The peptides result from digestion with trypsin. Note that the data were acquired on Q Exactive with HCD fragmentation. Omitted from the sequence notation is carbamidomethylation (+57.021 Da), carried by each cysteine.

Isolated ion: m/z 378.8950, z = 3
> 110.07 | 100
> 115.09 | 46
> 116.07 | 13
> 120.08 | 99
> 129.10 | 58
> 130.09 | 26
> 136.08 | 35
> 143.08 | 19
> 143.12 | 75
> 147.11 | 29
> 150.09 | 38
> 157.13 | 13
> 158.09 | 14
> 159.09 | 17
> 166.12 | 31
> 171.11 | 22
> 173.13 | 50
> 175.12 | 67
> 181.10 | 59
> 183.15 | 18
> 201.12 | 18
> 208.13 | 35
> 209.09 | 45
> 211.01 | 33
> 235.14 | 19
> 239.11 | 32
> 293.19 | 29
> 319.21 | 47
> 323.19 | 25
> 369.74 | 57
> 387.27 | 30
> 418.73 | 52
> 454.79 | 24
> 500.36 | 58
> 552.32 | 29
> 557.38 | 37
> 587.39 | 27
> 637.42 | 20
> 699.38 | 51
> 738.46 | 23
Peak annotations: H immonium (110.07), y(1) (175.12), y(4) (500.36), y(6)(2+) (369.74), y(5)(2+) (319.21), b(2)-18 (209.09), y(3) (387.27), y(8)(2+) (454.79), y(6) (738.46), y(5) (637.42), y(1)-17 (158.09)
Match: EPAVTHILVR
Confidence: 99%
Error: +6.6 ppm; Bond coverage: 6 of 9; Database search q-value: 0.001; Measured neutral mass: 1133.663 Da